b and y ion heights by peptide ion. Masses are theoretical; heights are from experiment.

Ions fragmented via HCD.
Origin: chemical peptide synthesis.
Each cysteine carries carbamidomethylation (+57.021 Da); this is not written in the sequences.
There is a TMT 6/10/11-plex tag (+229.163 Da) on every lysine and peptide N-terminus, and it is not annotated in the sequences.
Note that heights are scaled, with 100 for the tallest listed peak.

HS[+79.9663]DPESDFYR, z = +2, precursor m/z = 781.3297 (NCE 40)
(175.119 : 35)[y1] (338.182 : 6)[y2] (367.229 : 19)[b1] (438.179 : 2)[b5 2+] (485.251 : 56)[y3] (600.278 : 2)[y4] (649.254 : 6)[b3] (687.310 : 16)[y5] (913.405 : 100)[y7]

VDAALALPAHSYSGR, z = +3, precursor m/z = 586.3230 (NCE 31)
(175.119 : 3)[y1] (319.172 : 3)[y3] (329.239 : 3)[b1] (353.667 : 43)[y6 2+] (389.186 : 10)[y7 2+] (437.712 : 95)[y8 2+] (444.266 : 7)[b2] (482.236 : 10)[y4] (494.254 : 13)[y9 2+] (515.303 : 10)[b3]
(529.773 : 1)[y10 2+] (569.268 : 37)[y5] (594.851 : 2)[b10 2+] (638.367 : 2)[b11 2+] (699.424 : 57)[b5] (706.327 : 23)[y6] (770.461 : 100)[b6] (777.364 : 16)[y7] (874.417 : 95)[y8] (883.545 : 29)[b7]
(987.501 : 4)[y9] (1051.635 : 3)[b9] (1058.538 : 3)[y10]

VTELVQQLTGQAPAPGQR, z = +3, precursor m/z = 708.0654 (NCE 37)
(175.119 : 25)[y1] (313.174 : 4)[y6 2+] (329.239 : 10)[b1] (430.286 : 6)[b2] (457.252 : 38)[y4] (528.289 : 11)[y5] (559.329 : 40)[b3] (625.342 : 89)[y6] (672.413 : 100)[b4] (696.379 : 28)[y7]
(771.481 : 81)[b5] (824.437 : 14)[y8] (881.459 : 40)[y9] (899.540 : 38)[b6] (982.506 : 44)[y10] (1027.599 : 21)[b7] (1095.591 : 13)[y11] (1140.683 : 6)[b8] (1223.649 : 5)[y12]

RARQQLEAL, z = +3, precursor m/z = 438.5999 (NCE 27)
(132.102 : 50)[y1] (193.639 : 1)[b1 2+] (203.139 : 29)[y2] (307.208 : 3)[b3 2+] (435.267 : 9)[b5 2+] (491.809 : 10)[b6 2+] (556.330 : 100)[b7 2+] (591.849 : 71)[b8 2+]

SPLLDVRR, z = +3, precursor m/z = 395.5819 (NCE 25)
(175.119 : 7)[y1] (215.648 : 100)[y3 2+] (273.161 : 2)[y4 2+] (317.202 : 5)[b1] (434.772 : 2)[y7 2+] (505.813 : 4)[b7 2+] (527.339 : 9)[b3] (545.315 : 2)[y4] (640.423 : 2)[b4] (755.450 : 41)[b5]

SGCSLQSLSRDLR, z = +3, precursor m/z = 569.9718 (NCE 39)
(175.119 : 24)[y1] (288.203 : 100)[y2] (317.202 : 3)[b1] (374.224 : 3)[b2] (403.230 : 3)[y3] (534.254 : 10)[b3] (544.315 : 2)[y9 2+] (621.286 : 22)[b4] (646.363 : 2)[y5] (653.343 : 5)[b10 2+]
(667.846 : 1)[y11 2+] (696.357 : 3)[y12 2+] (710.856 : 52)[b11 2+] (734.370 : 9)[b5] (767.398 : 3)[b12 2+] (846.479 : 1)[y7] (862.429 : 3)[b6] (949.461 : 2)[b7]

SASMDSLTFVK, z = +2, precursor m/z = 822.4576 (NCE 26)
(317.202 : 23)[b1] (376.276 : 86)[y1] (388.239 : 22)[b2] (475.271 : 18)[b3] (475.344 : 30)[y2] (606.312 : 14)[b4] (622.413 : 30)[y3] (721.339 : 100)[b5] (723.460 : 31)[y4] (808.371 : 18)[b6]
(836.544 : 11)[y5] (921.455 : 25)[b7] (923.576 : 76)[y6] (1022.503 : 22)[b8] (1038.603 : 15)[y7] (1256.676 : 15)[y9] (1268.639 : 30)[b10] (1327.713 : 11)[y10]

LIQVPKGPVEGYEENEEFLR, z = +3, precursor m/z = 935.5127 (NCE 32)
(175.119 : 48)[y1] (288.203 : 7)[y2] (343.254 : 97)[b1] (435.271 : 32)[y3] (456.338 : 69)[b2] (564.314 : 26)[y4] (569.392 : 61)[b6 2+] (584.397 : 100)[b3] (597.902 : 47)[b7 2+] (646.429 : 6)[b8 2+]
(683.465 : 99)[b4] (693.357 : 5)[y5] (695.963 : 42)[b9 2+] (760.484 : 62)[b10 2+] (788.995 : 12)[b11 2+] (807.400 : 18)[y6] (870.527 : 18)[b12 2+] (999.569 : 14)[b14 2+] (1013.010 : 3)[y15 2+] (1056.591 : 6)[b15 2+]
(1061.536 : 94)[y16 2+] (1065.485 : 6)[y8] (1111.071 : 17)[y17 2+] (1121.112 : 10)[b16 2+] (1137.776 : 2)[b6] (1175.100 : 12)[y18 2+] (1185.633 : 16)[b17 2+] (1228.548 : 5)[y9] (1231.642 : 22)[y19 2+] (1259.167 : 6)[b18 2+]
(1285.570 : 20)[y10] (1315.710 : 8)[b19 2+] (1414.612 : 8)[y11] (1610.733 : 2)[y13] (1667.755 : 2)[y14]

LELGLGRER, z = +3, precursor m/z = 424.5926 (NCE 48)
(175.119 : 64)[y1] (230.635 : 1)[y3 2+] (259.146 : 4)[y4 2+] (304.162 : 16)[y2] (315.688 : 3)[y5 2+] (343.254 : 86)[b1] (344.198 : 5)[y6 2+] (400.741 : 9)[y7 2+] (465.262 : 3)[y8 2+] (472.297 : 100)[b2]
(517.284 : 3)[y4] (585.381 : 11)[b3] (630.368 : 1)[y5] (642.402 : 14)[b4] (687.390 : 4)[y6] (800.474 : 1)[y7] (929.516 : 1)[y8]